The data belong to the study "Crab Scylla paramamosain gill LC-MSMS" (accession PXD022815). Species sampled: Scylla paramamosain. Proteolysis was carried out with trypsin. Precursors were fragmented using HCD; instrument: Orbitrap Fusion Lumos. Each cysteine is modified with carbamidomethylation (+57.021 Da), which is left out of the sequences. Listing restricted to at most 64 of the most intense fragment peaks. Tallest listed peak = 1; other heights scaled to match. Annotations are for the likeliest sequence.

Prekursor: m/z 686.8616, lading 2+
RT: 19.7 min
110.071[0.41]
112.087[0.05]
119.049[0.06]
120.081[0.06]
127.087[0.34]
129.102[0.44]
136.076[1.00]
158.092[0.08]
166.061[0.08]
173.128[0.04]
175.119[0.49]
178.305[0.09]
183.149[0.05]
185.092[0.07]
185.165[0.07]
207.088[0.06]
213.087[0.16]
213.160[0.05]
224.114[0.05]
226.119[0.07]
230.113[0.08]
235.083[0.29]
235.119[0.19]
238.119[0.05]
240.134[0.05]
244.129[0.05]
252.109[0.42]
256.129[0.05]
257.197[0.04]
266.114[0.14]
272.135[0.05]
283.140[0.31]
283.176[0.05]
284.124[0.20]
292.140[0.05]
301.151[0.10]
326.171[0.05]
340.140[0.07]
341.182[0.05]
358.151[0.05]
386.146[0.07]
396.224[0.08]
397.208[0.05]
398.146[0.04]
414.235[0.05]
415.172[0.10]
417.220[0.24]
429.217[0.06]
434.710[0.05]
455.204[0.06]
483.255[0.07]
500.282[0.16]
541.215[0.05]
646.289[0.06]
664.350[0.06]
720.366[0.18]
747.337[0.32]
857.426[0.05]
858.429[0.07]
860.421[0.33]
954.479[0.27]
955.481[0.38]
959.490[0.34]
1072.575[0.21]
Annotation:
175.119  y1 +R
417.220  y3 +QN
646.289  y5 +ND
747.337  y6 +T
860.421  y7 +I
959.490  y8 +V
1072.575  y9 +I
301.151  b2 +EK[Carbamyl]
414.235  b3 +I
158.092  y1-NH3
272.135  y2-NH3
283.140  b2-H2O
284.124  b2-NH3
396.224  b3-H2O
397.208  b3-NH3
112.087  imm R-NH3
Proposed peptide: EK[Carbamyl]IVITNDQNR
Chance of being right: 0.70
Competing matches: [Carbamyl]-EKIVITNDQNR [0.20]
Measured neutral mass: 1371.709 Da